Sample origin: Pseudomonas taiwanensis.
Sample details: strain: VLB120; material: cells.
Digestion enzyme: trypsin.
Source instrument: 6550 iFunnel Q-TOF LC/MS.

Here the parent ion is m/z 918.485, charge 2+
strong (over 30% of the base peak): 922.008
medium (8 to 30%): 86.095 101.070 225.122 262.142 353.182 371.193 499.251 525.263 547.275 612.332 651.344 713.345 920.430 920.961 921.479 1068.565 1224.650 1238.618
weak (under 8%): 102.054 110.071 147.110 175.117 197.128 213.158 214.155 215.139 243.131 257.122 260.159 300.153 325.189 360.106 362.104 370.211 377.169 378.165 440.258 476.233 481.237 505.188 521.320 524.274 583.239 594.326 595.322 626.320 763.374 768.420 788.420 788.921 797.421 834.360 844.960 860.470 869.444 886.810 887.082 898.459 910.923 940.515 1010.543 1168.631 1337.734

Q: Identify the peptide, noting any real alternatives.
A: ELQQLGVEILSTGGTYK (secure)

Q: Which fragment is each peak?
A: 1224.650 = y12 | 353.182 = b3-H2O | 86.095 = imm L/I | 612.332 = b5 | 371.193 = b3 | 713.345 = y7 | 499.251 = b4 | 101.070 = imm Q | 525.263 = y5 | 1068.565 = y10 | 225.122 = b2-H2O | 651.344 = b6-H2O | 1337.734 = y13 | 797.421 = y15++ | 481.237 = b4-H2O | 768.420 = b7 | 215.139 = a2 | 626.320 = y6 | 1010.543 = b9 | 844.960 = y16-H2O++ | 147.110 = y1 | 243.131 = b2 | 788.921 = y15-NH3++ | 594.326 = b5-H2O | 257.122 = int. QQ | 102.054 = a1 | 788.420 = y15-H2O++

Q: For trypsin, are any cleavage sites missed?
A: No missed cleavages.

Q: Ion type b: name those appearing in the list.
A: b2, b3, b4, b5, b7 and b9.

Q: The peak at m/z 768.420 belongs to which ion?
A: That's b7 at m/z 768.420, in other words the first 7 residues (ELQQLGV), charge 1+.